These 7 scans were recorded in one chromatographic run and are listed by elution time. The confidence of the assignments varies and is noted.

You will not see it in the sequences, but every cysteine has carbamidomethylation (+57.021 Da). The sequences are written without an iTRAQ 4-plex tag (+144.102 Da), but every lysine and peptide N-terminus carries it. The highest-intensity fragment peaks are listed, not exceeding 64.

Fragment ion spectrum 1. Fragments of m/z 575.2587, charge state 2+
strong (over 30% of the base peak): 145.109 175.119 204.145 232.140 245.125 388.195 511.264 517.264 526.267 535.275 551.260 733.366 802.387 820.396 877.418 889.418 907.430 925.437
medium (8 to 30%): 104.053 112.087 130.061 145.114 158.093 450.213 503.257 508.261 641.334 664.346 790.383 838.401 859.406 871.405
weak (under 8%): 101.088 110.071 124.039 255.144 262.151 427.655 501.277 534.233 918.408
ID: SSS[+79.9663]LTGMSR
Reliability: 0.90
Alternative assignments: SS[+79.9663]SLTGMSR 0.10
Same sequence; the site is what is uncertain.
Ion assignments, assuming the first:
* 175.12 = y1
* 877.42 = b8-98
* 145.11 = cleaved tag
* 204.15 = a1
* 245.13 = y2-17
* 232.14 = b1
* 526.27 = p-98^2+
* 820.40 = y8-98
* 551.26 = y5
* 733.37 = y7-98
* 388.20 = b3-98
* 104.05 = imm. M
* 664.35 = y6
* 112.09 = imm. R-17
* 158.09 = y1-17
* 790.38 = b7-98
* 450.21 = y4
* 501.28 = b4-98
* 534.23 = y5-17
* 262.15 = y2

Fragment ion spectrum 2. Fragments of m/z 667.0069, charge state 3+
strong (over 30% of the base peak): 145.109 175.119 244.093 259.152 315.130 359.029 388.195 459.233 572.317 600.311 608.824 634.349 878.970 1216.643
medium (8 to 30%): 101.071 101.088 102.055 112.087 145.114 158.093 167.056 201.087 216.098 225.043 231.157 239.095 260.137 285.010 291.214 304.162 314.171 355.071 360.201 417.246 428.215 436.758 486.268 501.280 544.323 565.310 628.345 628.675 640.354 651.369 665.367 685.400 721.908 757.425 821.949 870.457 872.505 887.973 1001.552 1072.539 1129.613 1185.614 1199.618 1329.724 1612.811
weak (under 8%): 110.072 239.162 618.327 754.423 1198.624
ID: NEALISQEKNS[+79.9663]LER
Reliability: 0.99
Alternative assignments: none
Ion assignments:
* 175.12 = y1
* 459.23 = b3
* 572.32 = b4
* 634.35 = p-98^3+
* 388.20 = b2
* 1216.64 = y9-98
* 600.31 = y5-98
* 259.15 = b1
* 145.11 = cleaved tag
* 608.82 = y9-98^2+
* 665.37 = y10-98^2+
* 436.76 = y6-98^2+
* 757.43 = y12-98^2+
* 685.40 = b5
* 721.91 = y11-98^2+
* 544.32 = a4
* 112.09 = imm. R-17
* 486.27 = y4-98
* 872.51 = y6-98
* 417.25 = y3
* 1329.72 = y10-98
* 360.20 = a2
* 102.06 = imm. E
* 304.16 = y2
* 201.09 = int EA
* 821.95 = y13-98^2+
* 1129.61 = y8-98
* 158.09 = y1-17
* 1001.55 = y7-98
* 101.07 = imm. Q
* 565.31 = y8-98^2+
* 216.10 = int SQ
* 651.37 = b9^2+
* 314.17 = int EAL
* 231.16 = a1
* 501.28 = y7-98^2+
* 754.42 = b6-18

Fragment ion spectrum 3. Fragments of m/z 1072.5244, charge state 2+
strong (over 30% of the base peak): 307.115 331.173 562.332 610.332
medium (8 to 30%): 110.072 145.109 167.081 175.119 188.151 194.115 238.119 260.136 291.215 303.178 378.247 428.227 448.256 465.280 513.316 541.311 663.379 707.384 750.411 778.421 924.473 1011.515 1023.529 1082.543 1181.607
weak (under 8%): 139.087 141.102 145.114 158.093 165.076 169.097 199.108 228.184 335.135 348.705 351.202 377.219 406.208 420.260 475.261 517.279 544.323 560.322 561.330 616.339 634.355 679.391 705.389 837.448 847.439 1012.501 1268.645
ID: DAPIS[+79.9663]PASVASSSSTPSSK
Reliability: 0.99
Alternative assignments: none
Ion assignments:
* 562.33 = y4
* 610.33 = b5-98
* 331.17 = b2
* 260.14 = b1
* 291.22 = y1
* 378.25 = y2
* 1082.54 = y10
* 145.11 = cleaved tag
* 1011.52 = y9
* 303.18 = a2
* 750.41 = y6
* 924.47 = y8
* 465.28 = y3
* 428.23 = b3
* 663.38 = y5
* 1181.61 = y11
* 1023.53 = p-98^2+
* 448.26 = y3-17
* 541.31 = b4
* 778.42 = b7-98
* 707.38 = b6-98
* 513.32 = a4
* 544.32 = y4-18
* 837.45 = y7
* 1268.65 = y12
* 169.10 = int AP
* 199.11 = int TP
* 141.10 = int AP-28

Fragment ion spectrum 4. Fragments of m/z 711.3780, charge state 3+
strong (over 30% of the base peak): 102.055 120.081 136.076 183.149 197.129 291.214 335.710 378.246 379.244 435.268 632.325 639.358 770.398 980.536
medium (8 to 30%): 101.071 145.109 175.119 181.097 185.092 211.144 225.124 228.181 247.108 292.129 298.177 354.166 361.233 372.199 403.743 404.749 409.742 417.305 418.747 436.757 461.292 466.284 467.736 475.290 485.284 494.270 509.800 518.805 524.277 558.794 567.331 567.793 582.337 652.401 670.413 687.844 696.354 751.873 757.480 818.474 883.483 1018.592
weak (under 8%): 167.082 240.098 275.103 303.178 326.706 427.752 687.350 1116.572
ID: KPSS[+79.9663]PSLSPLMGFGSK
Reliability: 0.85
Alternative assignments: KPS[+79.9663]SPSLSPLMGFGSK 0.10
Same sequence; the site is what is uncertain.
Ion assignments, assuming the first:
* 639.36 = y5
* 435.27 = y3
* 770.40 = y6
* 335.71 = b4-98^2+
* 291.21 = y1
* 980.54 = y8
* 378.25 = y2
* 120.08 = imm. F
* 417.31 = b1
* 582.34 = y4
* 670.41 = b4-98
* 467.74 = b6-18^2+
* 567.79 = b8-18^2+
* 145.11 = cleaved tag
* 883.48 = y7
* 292.13 = int FGS
* 298.18 = int PSL
* 524.28 = b7-18^2+
* 427.75 = b6-98^2+

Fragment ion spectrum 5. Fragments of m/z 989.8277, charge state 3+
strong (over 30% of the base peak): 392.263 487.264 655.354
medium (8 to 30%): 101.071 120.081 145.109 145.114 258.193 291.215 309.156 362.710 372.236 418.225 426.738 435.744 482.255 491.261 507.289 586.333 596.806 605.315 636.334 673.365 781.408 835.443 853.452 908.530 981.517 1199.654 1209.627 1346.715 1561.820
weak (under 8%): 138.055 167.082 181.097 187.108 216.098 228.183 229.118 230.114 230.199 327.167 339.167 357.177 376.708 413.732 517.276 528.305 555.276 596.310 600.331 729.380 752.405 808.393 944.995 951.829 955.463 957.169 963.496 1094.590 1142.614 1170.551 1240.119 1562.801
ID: LGGDVS[+79.9663]PTQIDVSQFGSFKEDTK
Reliability: 0.65
Alternative assignments: LGGDVSPT[+79.9663]QIDVSQFGSFKEDTK 0.35
Same sequence; the site is what is uncertain.
Ion assignments, assuming the first:
* 487.26 = b4
* 392.26 = y2
* 655.35 = b6-98
* 145.11 = cleaved tag
* 1199.65 = y8
* 586.33 = b5
* 291.22 = y1
* 101.07 = imm. Q
* 981.52 = b9-98
* 1346.72 = y9
* 908.53 = y5
* 1209.63 = b11-98
* 1561.82 = y11
* 120.08 = imm. F
* 636.33 = y4
* 309.16 = int PTQ-18
* 258.19 = b1
* 372.24 = b3
* 507.29 = y3
* 781.41 = y11^2+
* 853.45 = b8-98
* 600.33 = y8^2+
* 1142.61 = y7
* 752.41 = b7-98
* 327.17 = int PTQ
* 216.10 = int SQ
* 229.12 = int ID
* 187.11 = int VS
* 517.28 = int KED
* 1094.59 = b10-98
* 230.20 = a1
* 945.00 = y14^2+
* 528.31 = y6^2+
* 357.18 = int QID
* 729.38 = y10-17^2+
* 957.17 = p-98^3+
* 230.11 = int TQ
* 555.28 = int PTQID

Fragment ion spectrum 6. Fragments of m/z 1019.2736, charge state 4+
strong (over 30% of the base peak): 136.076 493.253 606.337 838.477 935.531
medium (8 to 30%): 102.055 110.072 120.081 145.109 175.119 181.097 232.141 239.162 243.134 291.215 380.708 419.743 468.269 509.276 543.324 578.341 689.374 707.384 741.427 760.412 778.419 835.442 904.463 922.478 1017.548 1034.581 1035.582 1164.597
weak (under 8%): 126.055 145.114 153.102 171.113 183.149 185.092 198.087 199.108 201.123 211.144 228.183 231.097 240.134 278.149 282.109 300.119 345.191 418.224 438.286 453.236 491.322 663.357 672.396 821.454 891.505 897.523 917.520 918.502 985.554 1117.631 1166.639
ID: SFNLTAGSLESTEYTYVHKVQGTGVT[+79.9663]PPPTPLGTR
Reliability: 0.65
Alternative assignments: SFNLTAGSLESTEYTYVHKVQGT[+79.9663]GVTPPPTPLGTR 0.10
Same sequence; the site is what is uncertain.
Ion assignments, assuming the first:
* 935.53 = y9
* 493.25 = b3
* 838.48 = y8
* 606.34 = b4
* 136.08 = imm. Y
* 741.43 = y7
* 904.46 = b8-18
* 689.37 = b5-18
* 110.07 = imm. H
* 145.11 = cleaved tag
* 419.74 = y8^2+
* 543.32 = y5
* 835.44 = b7
* 707.38 = b5
* 760.41 = b6-18
* 922.48 = b8
* 778.42 = b6
* 175.12 = y1
* 232.14 = b1
* 578.34 = a4
* 120.08 = imm. F
* 102.06 = imm. E
* 1164.60 = b10
* 181.10 = int PT-18
* 1017.55 = b9-18
* 243.13 = int LE
* 468.27 = y9^2+
* 918.50 = y9-17
* 201.12 = int SL
* 917.52 = y9-18
* 199.11 = int PT
* 672.40 = int YVHK
* 1166.64 = y21-98^2+
* 183.15 = int PL-28
* 821.45 = y8-17
* 231.10 = int TE
* 1117.63 = y11-98
* 171.11 = int LG
* 211.14 = int PL

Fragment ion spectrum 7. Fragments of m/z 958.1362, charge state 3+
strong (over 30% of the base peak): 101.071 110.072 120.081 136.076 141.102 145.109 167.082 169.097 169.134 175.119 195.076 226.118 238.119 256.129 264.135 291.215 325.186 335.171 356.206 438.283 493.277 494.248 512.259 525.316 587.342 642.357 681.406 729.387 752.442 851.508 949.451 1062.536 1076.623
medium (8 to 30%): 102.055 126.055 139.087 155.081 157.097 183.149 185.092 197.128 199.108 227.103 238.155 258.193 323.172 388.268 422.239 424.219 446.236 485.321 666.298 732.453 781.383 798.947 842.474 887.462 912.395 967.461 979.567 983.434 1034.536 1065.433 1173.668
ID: GPGSS[+79.9663]PETAGIPASVS[+79.9663]PPQVAGVSFK
Reliability: 0.50
Alternative assignments: GPGSS[+79.9663]PETAGIPAS[+79.9663]VSPPQVAGVSFK 0.25; GPGSSPET[+79.9663]AGIPASVS[+79.9663]PPQVAGVSFK 0.10; GPGS[+79.9663]SPETAGIPASVS[+79.9663]PPQVAGVSFK 0.05
Same sequence; the site is what is uncertain.
Ion assignments, assuming the first:
* 291.22 = y1
* 752.44 = y6
* 512.26 = b5-98
* 525.32 = y3
* 681.41 = y5
* 587.34 = y10^2+
* 1076.62 = y9
* 145.11 = cleaved tag
* 256.13 = int PAS
* 438.28 = y2
* 356.21 = b3
* 238.12 = int PAS-18
* 120.08 = imm. F
* 851.51 = y7
* 325.19 = int PQV
* 493.28 = int PPQVA
* 101.07 = imm. Q
* 323.17 = int PPQ
* 798.95 = y15-98^2+
* 967.46 = b10-98
* 102.06 = imm. E
* 1065.43 = b10
* 422.24 = int PPQV
* 979.57 = y8
* 1173.67 = y10

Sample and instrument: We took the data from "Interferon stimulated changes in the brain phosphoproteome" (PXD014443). Biological source: Mus musculus. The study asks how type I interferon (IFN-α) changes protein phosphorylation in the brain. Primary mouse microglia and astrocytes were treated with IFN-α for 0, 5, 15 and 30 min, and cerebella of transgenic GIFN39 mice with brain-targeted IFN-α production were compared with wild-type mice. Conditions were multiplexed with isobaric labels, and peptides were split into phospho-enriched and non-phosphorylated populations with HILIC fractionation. Sample details: material: primary astrocytes; extract: singly phosphorylated peptides; fraction: 2. Digestion enzyme: trypsin. What were the spectra measured on? Q Exactive.